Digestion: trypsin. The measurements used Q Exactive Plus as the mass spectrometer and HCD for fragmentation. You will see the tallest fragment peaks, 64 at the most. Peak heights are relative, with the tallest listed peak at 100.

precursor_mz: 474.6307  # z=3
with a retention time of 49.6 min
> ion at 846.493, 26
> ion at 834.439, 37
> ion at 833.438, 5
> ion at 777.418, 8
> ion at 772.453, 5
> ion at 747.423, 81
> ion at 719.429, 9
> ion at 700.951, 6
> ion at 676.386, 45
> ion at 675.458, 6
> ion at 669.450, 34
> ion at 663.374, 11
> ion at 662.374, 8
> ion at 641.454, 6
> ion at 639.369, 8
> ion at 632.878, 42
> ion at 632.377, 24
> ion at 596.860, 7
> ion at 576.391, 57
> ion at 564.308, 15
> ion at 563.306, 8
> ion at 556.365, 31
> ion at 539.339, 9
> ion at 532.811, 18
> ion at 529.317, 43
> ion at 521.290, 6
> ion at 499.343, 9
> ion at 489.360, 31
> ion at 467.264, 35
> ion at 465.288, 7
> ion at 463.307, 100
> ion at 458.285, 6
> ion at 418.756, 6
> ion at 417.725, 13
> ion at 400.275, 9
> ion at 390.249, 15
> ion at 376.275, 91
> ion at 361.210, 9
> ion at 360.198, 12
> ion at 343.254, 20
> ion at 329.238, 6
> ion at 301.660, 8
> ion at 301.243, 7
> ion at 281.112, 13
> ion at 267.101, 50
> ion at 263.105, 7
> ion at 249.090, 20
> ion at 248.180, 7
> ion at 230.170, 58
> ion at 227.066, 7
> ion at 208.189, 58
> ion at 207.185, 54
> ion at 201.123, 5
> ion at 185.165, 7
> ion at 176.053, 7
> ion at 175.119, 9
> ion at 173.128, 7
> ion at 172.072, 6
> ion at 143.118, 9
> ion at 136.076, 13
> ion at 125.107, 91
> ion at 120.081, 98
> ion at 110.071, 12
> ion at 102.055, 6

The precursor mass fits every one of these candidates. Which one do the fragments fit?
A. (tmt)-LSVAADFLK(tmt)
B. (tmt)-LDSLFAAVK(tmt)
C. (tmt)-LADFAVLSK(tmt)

C, namely (tmt)-LADFAVLSK(tmt). b and y ions matched in the spectrum: 3 for A, 3 for B and 9 for C.

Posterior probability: 0.99
Marked peaks:
y1	376.275
y2	463.307
y3	576.391
y4	675.458
b1	343.254
b3	529.317
b4	676.386
b5	747.423
b6	846.493
a5	719.429
F immonium	120.081
cleaved tag	230.170